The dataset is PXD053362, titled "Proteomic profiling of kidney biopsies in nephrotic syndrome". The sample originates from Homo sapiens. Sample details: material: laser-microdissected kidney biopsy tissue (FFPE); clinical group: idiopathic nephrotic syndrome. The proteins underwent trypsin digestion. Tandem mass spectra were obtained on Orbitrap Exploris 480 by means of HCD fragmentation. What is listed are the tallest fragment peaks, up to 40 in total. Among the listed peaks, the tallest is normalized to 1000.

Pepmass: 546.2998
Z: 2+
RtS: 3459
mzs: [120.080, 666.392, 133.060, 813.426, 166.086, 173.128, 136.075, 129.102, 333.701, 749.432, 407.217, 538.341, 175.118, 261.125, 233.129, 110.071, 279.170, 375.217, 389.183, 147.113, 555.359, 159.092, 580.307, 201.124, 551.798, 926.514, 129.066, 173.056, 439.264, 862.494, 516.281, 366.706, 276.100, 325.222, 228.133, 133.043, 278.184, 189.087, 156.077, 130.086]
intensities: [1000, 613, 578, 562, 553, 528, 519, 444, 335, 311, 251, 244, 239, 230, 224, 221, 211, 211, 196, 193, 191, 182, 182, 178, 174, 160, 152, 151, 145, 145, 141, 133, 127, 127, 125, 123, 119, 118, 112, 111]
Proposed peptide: KPVNVQM[Oxidation]LF, confident
Modified residues: oxidation on M7; Monoisotopic mass: 1090.5845 Da; Share of listed intensity explained: 42%; Backbone bonds with an ion: 5 of 8; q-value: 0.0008; Protein match: Protein-glutamine gamma-glutamyltransferase E (TGM3, Q08188); Position in protein: 609-617; Observed mass: 1090.585 Da
Peak identities: 120.080 -> imm. F; 166.086 -> y1; 279.170 -> y2; 325.222 -> b3; 333.701 -> b6^2; 389.183 -> QM[Oxidation]L internal; 407.217 -> b7^2; 439.264 -> b4; 666.392 -> b6; 749.432 -> b7-CH4SO; 813.426 -> b7; 926.514 -> b8